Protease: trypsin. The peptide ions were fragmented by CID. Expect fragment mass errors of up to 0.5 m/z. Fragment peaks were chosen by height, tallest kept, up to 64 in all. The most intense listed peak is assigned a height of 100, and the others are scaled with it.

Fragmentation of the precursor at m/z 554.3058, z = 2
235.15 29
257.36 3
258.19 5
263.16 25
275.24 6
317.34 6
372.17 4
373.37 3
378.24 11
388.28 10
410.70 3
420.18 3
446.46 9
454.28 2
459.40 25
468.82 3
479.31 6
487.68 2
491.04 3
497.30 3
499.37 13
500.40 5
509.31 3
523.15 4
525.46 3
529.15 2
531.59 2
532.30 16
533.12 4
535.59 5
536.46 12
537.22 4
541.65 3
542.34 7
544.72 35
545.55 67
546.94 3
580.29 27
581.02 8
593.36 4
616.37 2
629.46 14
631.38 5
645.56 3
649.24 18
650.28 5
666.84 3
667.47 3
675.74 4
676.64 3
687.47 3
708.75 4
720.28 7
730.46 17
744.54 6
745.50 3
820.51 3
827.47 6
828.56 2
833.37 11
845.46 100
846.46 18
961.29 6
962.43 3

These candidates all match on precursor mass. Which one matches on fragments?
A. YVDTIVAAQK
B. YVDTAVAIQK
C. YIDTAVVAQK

B - YVDTAVAIQK.

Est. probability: 99%
Labelled peaks: 235.15 (a2); 258.19 (y2-NH3); 263.16 (b2); 275.24 (y2); 378.24 (b3); 388.28 (y3); 459.40 (y4); 479.31 (b4); 532.30 (b5-H2O); 533.12 (b5-H2O M+1); 545.55 (parent-H2O^2); 629.46 (y6); 631.38 (b6-H2O); 649.24 (b6); 650.28 (b6 M+1); 720.28 (b7); 730.46 (y7); 827.47 (y8-H2O); 833.37 (b8); 845.46 (y8); 846.46 (y8 M+1)